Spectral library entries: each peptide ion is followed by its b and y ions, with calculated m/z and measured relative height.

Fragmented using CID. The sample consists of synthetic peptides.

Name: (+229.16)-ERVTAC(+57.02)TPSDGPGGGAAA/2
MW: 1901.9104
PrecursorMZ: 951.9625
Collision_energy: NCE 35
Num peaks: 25
359.213 1 b1+
500.246 4 y7+
515.314 2 b2+
557.268 41 y8+
614.382 2 b3+
616.319 1 b9++
672.295 2 y9+
673.832 64 b10++
702.343 2 b11++
715.430 3 b4+
750.869 2 b12++
779.380 5 b13++
786.467 5 b5+
807.891 9 b14++
836.402 12 b15++
856.380 19 y11+
871.920 35 b16++
907.439 41 b17++
1047.545 16 b7+
1117.458 1 y13+
1188.495 1 y14+
1231.630 3 b9+
1346.657 100 b10+
1403.679 6 b11+
1544.712 2 y17+

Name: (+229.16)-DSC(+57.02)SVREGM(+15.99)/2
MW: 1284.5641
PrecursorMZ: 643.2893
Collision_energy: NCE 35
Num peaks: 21
223.075 5 y2+
304.147 1 y5++
345.197 100 b1+
352.117 2 y3+
427.678 16 y7++
432.229 14 b2+
467.734 73 b6++
471.194 2 y8++
508.218 12 y4+
532.256 58 b7++
560.766 88 b8++
592.260 18 b3+
607.287 11 y5+
679.292 28 b4+
694.319 10 y6+
778.360 56 b5+
854.349 11 y7+
934.461 3 b6+
941.382 74 y8+
1063.504 8 b7+
1120.525 7 b8+

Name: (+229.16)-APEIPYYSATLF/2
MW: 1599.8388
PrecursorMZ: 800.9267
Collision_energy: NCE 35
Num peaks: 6
640.387 100 b4+
701.350 29 y6+
737.440 29 b5+
900.503 43 b6+
961.467 57 y8+
1063.566 29 b7+

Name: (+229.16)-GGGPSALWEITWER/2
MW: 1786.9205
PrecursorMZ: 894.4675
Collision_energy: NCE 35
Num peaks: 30
287.192 11 b1+
304.162 4 y2+
344.213 14 b2+
401.235 28 b3+
490.241 12 y3+
498.287 2 b4+
510.251 1 y7++
566.793 3 y8++
585.319 34 b5+
591.289 22 y4+
602.311 1 y9++
656.357 61 b6+
704.373 86 y5+
722.865 2 y12++
751.375 7 y13++
769.441 80 b7+
833.415 30 y6+
955.520 36 b8+
1019.495 39 y7+
1084.562 100 b9+
1132.579 27 y8+
1197.646 44 b10+
1203.616 19 y9+
1290.648 6 y10+
1298.694 27 b11+
1387.700 21 y11+
1444.722 9 y12+
1484.774 3 b12+
1501.743 19 y13+
1613.816 35 b13+

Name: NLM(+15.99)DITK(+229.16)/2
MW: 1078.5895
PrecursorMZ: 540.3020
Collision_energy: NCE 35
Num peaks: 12
228.134 12 b2+
375.170 8 b3+
376.276 45 y1+
426.739 43 y5++
477.323 100 y2+
483.281 12 y6++
490.197 17 b4+
590.407 14 y3+
603.281 45 b5+
704.328 15 b6+
705.434 31 y4+
852.470 16 y5+

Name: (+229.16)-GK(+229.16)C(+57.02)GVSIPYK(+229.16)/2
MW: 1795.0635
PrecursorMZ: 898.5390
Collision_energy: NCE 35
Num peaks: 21
376.276 28 y1+
480.789 3 b5++
524.305 7 b6++
539.339 4 y2+
580.847 4 b7++
629.373 2 b8++
636.392 100 y3+
644.450 6 b2+
710.905 7 b9++
749.476 8 y4+
755.447 6 y9++
804.480 6 b3+
836.508 19 y5+
861.502 5 b4+
935.576 2 y6+
960.570 12 b5+
992.598 5 y7+
1047.602 28 b6+
1152.628 4 y8+
1160.686 58 b7+
1420.802 7 b9+

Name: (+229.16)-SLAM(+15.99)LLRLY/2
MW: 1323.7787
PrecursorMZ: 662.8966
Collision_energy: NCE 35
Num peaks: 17
295.165 6 y2+
317.202 15 b1+
412.739 3 y6++
430.286 15 b2+
451.266 11 y3+
501.323 28 b3+
515.818 100 b7++
564.350 14 y4+
572.360 70 b8++
648.359 41 b4+
677.434 10 y5+
761.443 30 b5+
824.470 7 y6+
874.527 19 b6+
895.507 11 y7+
1008.591 8 y8+
1030.628 2 b7+

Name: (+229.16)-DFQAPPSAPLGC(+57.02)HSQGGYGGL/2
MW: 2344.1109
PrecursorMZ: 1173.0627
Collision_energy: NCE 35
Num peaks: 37
345.197 7 b1+
492.266 11 b2+
523.251 1 y6+
620.324 58 b3+
651.310 2 y7+
691.361 100 b4+
738.342 4 y8+
788.414 9 b5+
804.396 5 b13++
827.886 1 y17++
847.912 8 b14++
875.401 11 y9+
885.467 1 b6+
911.941 13 b15++
940.452 11 b16++
968.962 18 b17++
972.499 19 b7+
1000.968 2 y20++
1035.431 4 y10+
1043.536 54 b8+
1050.494 16 b18++
1079.005 18 b19++
1092.453 18 y11+
1107.515 9 b20++
1140.589 4 b9+
1205.537 2 y12+
1253.673 15 b10+
1302.590 68 y13+
1310.694 6 b11+
1373.627 15 y14+
1460.659 9 y15+
1470.725 10 b12+
1557.711 10 y16+
1607.784 10 b13+
1654.764 80 y17+
1694.816 3 b14+
1725.801 11 y18+

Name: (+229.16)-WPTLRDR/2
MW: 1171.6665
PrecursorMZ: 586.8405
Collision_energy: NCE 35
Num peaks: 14
175.119 20 y1+
290.146 3 y2+
330.693 1 y5++
416.250 37 b1+
442.271 2 b5++
446.247 1 y3+
499.785 31 b6++
513.302 4 b2+
559.331 15 y4+
614.350 3 b3+
727.434 3 b4+
757.432 18 y6+
883.535 5 b5+
998.562 100 b6+

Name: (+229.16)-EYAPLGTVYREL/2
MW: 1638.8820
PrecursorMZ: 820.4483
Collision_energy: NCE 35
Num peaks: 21
359.213 40 b1+
417.246 3 y3+
522.276 60 b2+
524.295 3 y9++
559.814 15 y10++
580.309 6 y4+
593.313 82 b3+
679.377 6 y5+
690.366 72 b4+
754.901 56 b11++
780.425 6 y6+
803.450 35 b5+
837.446 13 y7+
860.472 9 b6+
950.531 4 y8+
961.519 18 b7+
1047.583 100 y9+
1060.588 19 b8+
1118.620 32 y10+
1223.651 7 b9+
1281.684 41 y11+

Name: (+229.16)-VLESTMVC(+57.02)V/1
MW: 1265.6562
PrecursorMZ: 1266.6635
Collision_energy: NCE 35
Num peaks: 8
442.323 4 b2+
571.365 14 b3+
658.397 9 b4+
759.445 23 b5+
890.485 55 b6+
938.432 1 y8+
989.554 100 b7+
1149.585 32 b8+

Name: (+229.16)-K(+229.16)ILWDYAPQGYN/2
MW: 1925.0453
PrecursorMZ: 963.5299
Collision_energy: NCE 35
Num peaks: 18
578.257 48 y5+
587.428 9 b1+
639.387 16 b6++
649.294 6 y6+
674.905 30 b7++
700.512 8 b2+
723.431 4 b8++
787.461 21 b9++
812.357 6 y7+
813.596 15 b3+
815.971 33 b10++
897.503 27 b11++
999.676 14 b4+
1113.464 5 y9+
1114.703 48 b5+
1277.766 28 b6+
1348.803 100 b7+
1573.914 1 b9+

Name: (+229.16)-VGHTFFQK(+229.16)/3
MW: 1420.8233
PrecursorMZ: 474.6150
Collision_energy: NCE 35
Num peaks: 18
252.671 3 y2++
262.163 11 b3++
312.687 50 b4++
326.205 16 y3++
329.239 1 b1+
376.276 48 y1+
386.260 53 b2+
399.739 4 y4++
450.263 20 y5++
459.755 18 b6++
504.334 64 y2+
523.319 41 b3+
624.367 17 b4+
651.403 100 y3+
771.435 6 b5+
798.471 11 y4+
899.519 1 y5+
918.503 2 b6+

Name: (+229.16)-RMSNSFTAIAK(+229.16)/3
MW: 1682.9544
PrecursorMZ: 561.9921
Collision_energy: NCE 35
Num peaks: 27
193.639 1 b1++
280.702 3 y3++
302.676 2 b3++
359.697 9 b4++
366.744 2 y5++
376.276 60 y1+
386.271 5 b1+
403.213 11 b5++
440.279 1 y6++
447.313 100 y2+
476.747 28 b6++
483.795 4 y7++
517.312 3 b2+
527.271 91 b7++
540.816 43 y8++
604.344 2 b3+
619.332 68 b9++
631.434 28 y4+
654.850 36 b10++
718.387 2 b4+
732.482 18 y5+
805.419 3 b5+
879.550 3 y6+
952.487 6 b6+
966.582 7 y7+
1053.535 3 b7+
1124.572 8 b8+